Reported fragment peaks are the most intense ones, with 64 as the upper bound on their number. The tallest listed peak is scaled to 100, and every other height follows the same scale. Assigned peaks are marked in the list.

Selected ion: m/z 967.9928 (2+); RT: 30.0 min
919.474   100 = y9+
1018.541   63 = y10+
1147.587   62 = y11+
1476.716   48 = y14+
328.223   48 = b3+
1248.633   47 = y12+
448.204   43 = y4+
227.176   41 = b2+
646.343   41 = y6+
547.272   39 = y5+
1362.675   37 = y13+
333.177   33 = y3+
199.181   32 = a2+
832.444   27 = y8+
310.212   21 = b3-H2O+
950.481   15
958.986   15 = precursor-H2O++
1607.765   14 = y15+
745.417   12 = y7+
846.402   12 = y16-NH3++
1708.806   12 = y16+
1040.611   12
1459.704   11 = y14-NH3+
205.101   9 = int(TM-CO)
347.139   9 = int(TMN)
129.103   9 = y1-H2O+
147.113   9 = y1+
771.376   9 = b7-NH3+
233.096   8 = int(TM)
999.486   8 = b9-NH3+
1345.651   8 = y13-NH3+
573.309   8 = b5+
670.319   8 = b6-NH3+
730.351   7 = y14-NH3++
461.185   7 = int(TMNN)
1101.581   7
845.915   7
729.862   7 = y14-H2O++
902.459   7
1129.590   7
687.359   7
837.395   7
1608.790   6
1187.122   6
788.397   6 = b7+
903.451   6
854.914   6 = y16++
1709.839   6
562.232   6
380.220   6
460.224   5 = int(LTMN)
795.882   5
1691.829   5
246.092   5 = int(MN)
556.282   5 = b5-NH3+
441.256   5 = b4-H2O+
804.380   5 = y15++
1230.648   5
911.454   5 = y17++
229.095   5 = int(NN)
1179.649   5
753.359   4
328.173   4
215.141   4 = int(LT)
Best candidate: ILTMNNTEVSSVVVDGEK, near certain, 99%
Molecular formula: C81H139N21O31S
Monoisotopic mass: 1933.9667 Da
Bond coverage: 16 of 17
Species: Cellulophaga lytica
Measured neutral mass: 1933.971 Da
Stretches of unproven order: G16-E17

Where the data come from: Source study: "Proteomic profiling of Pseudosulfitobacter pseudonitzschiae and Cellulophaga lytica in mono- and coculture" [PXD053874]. Species in the dataset: Cellulophaga lytica and Pseudosulfitobacter pseudonitzschiae. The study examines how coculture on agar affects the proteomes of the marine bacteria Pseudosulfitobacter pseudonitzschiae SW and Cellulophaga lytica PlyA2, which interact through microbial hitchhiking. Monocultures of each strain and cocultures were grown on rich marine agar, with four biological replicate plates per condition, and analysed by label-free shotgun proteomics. Sample conditions: material: cells from agar colonies; medium: RMAR agar (1.2% agar). Proteins were proteolysed with trypsin. Fragmentation: HCD; instrument: Orbitrap Exploris 480.